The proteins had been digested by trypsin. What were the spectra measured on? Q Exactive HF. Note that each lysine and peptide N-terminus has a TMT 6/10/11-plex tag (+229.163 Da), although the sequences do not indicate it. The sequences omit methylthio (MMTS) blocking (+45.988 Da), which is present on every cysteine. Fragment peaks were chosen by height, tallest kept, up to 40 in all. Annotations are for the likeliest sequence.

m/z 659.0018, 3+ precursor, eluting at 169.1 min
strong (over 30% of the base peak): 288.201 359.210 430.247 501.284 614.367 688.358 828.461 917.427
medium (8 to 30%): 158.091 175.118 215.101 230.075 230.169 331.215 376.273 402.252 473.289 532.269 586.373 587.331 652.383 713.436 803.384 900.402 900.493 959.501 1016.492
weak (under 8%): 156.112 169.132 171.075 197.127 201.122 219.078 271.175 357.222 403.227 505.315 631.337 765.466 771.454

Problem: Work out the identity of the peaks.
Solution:
mz,ion
175.118,y1
288.201,y2
403.227,y3
532.269,y4
631.337,y5
688.358,y6
803.384,y7
917.427,y8
1016.492,y9
359.210,b1
430.247,b2
501.284,b3
614.367,b4
713.436,b5
828.461,b6
959.501,b7
158.091,y1-NH3
271.175,y2-NH3
900.402,y8-NH3
331.215,a1
402.252,a2
473.289,a3
586.373,a4
215.101,int. VD
230.075,int. ND
230.169,tag ion

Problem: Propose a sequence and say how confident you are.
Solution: EAALVDMVNDGVEDLR, 0.99

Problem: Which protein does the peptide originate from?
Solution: Glutathione S-transferase P (Gstp1, P04906, Rattus norvegicus), residues 86 to 101; the same sequence is also encoded elsewhere (other genes: 1).

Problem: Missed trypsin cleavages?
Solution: Count: 0.

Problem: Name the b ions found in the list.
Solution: b1, b2, b3, b4, b5, b6 and b7.

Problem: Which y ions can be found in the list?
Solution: y1, y2, y3, y4, y5, y6, y7, y8 and y9.